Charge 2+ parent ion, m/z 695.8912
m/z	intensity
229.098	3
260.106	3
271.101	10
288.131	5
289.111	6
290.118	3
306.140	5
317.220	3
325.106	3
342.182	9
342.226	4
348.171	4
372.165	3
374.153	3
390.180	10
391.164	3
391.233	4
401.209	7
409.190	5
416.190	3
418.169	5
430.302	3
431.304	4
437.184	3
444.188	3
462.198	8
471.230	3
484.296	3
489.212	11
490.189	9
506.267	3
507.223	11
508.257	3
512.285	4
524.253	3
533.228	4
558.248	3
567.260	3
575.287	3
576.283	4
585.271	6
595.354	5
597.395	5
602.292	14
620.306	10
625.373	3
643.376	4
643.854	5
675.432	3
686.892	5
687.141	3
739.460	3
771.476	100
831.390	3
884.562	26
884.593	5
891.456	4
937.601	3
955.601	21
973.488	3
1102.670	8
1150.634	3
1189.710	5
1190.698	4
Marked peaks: 317.220 (y3); 430.302 (y4); 771.476 (y7); 884.562 (y8); 955.601 (y9); 1102.670 (y10); 1189.710 (y11); 595.354 (y11 2+); 289.111 (b3); 507.223 (b5); 620.306 (b6); 643.376 (y12-H2O 2+); 643.854 (y12-NH3 2+); 271.101 (b3-H2O); 418.169 (b4-H2O); 489.212 (b5-H2O); 490.189 (b5-NH3); 602.292 (b6-H2O); 686.892 (p-H2O 2+); 342.182 (IPM internal); 625.373 (PMILGI internal)
Candidate peptides:
1. SNSFAIPMILGIK: very strong
Formula: C64H107N15O17S | Precursor mass error: -0.8 ppm | Matched intensity: 61% | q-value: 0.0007 | Protein match: DUF6089 domain-containing protein (SAMN05444388_101220, A0A1M5G1Z7) | Protein's organism: Flavobacterium johnsoniae | Neutral mass: 1389.768 Da | Specificity: one end was not made by the enzyme | Order not shown by the fragments: S1-N2, P7-I9, G11-K13

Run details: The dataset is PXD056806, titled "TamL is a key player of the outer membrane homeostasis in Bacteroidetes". The biological source of the sample is Flavobacterium johnsoniae. Experimental condition: medium: CYE medium. The proteins underwent trypsin digestion. Source instrument: timsTOF Pro.